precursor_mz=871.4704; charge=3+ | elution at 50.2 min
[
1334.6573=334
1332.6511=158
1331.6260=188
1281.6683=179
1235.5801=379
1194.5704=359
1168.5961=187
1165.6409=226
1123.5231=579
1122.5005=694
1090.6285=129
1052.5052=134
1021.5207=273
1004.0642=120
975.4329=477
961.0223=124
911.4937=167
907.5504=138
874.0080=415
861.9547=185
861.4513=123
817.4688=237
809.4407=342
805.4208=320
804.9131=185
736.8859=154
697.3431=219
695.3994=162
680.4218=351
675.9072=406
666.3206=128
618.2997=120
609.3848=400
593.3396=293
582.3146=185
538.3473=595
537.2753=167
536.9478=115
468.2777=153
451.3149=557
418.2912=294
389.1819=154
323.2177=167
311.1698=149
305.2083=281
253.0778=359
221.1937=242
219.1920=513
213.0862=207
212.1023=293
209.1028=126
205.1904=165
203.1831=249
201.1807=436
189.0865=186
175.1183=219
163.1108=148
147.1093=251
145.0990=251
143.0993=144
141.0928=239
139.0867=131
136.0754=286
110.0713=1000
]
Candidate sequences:
1) [iTRAQ8plex]-NYDYDFIVIGGGSGGLAASK[iTRAQ8plex] [0.99]
Modifications: an iTRAQ 8-plex tag on the N-terminus and an iTRAQ 8-plex tag on K20
Formula: C104[13C]14H182N28[15N]2O36
Calculated mass: 2611.3743 Da
Matched intensity: 28%
Bond coverage: 12 of 19
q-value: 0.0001
Protein match: thioredoxin-disulfide reductase (NADPH) (C7M84_005499, A0A3R7N326)
Residues: 110-129
Marked peaks:
ion	m/z
Imm-Y	136.0754
y1	451.3149
y2	538.3473
b2	582.3146
y3	609.3848
y4	680.4218
b3	697.3431
y7	907.5504
b5	975.4329
b6	1122.5005
y11	1165.6409
b7	1235.5801
b8	1334.6573

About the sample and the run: Sample origin: Penaeus vannamei. Experimental condition: material: hepatopancreas; treatment: white spot syndrome virus infection; time: 12 h post infection. The protease used was trypsin. Which instrument? Q Exactive HF.